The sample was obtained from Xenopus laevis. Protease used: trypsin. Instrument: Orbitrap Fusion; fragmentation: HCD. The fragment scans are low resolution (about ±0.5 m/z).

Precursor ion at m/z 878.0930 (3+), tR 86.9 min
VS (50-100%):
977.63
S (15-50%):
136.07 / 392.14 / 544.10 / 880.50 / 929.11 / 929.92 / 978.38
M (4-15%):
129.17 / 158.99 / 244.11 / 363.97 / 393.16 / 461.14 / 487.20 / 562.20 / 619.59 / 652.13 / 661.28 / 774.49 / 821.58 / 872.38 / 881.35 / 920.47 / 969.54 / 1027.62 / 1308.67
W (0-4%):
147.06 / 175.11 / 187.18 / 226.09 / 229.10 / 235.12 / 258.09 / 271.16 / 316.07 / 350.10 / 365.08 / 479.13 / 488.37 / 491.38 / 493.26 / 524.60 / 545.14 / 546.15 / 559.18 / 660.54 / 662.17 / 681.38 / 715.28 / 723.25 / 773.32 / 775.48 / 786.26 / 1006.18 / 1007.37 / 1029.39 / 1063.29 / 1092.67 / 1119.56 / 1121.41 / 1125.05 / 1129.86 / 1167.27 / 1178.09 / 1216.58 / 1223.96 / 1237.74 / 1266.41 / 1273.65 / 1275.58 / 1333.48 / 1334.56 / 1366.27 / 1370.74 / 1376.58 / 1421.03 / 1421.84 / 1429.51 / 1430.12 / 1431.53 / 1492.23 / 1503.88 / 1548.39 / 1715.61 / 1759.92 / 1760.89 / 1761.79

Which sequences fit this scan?
[Acetyl]-ADYSTVPPPNSGAGVNDAFKDALQR
Est. probability: 99%
Other candidates: -

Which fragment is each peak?
136.07 immonium Y | 175.11 y1+ | 229.10 b2+ | 244.11 y4++ | 363.97 a3+ | 392.14 b3+ | 393.16 b3+ M+1 | 461.14 b4-H2O+ | 479.13 b4+ | 487.20 y4+ | 562.20 b5-H2O+ | 661.28 b6-H2O+ | 662.17 b6-H2O+ M+1 | 880.50 y17++ | 929.11 y18++ | 977.63 y19++ | 1121.41 y22++ | 1759.92 y17+ | 1760.89 y17+ M+1

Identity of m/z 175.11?
m/z 175.11: y1+, the last residue (R), charge 1+.

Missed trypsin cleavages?
The chain stayed uncut after K20, which makes 1.

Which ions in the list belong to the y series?
y1, y4, y17, y18, y19 and y22.